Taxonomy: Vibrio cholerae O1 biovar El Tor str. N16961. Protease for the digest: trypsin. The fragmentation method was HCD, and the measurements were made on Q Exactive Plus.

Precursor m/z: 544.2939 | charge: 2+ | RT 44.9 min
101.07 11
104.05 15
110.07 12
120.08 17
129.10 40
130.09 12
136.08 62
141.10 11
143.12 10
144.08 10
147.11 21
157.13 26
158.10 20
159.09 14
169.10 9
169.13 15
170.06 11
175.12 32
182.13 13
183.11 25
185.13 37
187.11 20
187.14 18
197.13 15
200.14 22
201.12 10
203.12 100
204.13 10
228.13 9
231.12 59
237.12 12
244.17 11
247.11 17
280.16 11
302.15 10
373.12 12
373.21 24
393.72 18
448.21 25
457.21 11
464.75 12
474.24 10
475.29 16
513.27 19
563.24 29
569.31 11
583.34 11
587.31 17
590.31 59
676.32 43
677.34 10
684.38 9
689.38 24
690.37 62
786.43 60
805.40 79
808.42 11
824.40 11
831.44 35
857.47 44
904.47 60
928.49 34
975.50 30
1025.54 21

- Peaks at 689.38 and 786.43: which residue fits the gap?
  A gap of 97.05 fits proline (P), residue mass 97.05.

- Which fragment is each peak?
  147.11 [y1 +K], 204.13 [y2 +G], 475.29 [y5 +GTI], 590.31 [y6 +N(deam)], 689.38 [y7 +V], 786.43 [y8 +P], 393.72 [y8 2+], 857.47 [y9 +A], 231.12 [b2 +MV], 302.15 [b3 +A], 129.10 [y1-H2O], 130.09 [y1-NH3], 187.11 [y2-NH3], 203.12 [a2], 104.05 [imm M]

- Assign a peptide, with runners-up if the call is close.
  MVAPVN(deam)GTIGK (99%)

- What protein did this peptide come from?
  PTS system glucose-specific EIIA component (VC_0964, Q9KTD8), residues 60 to 70.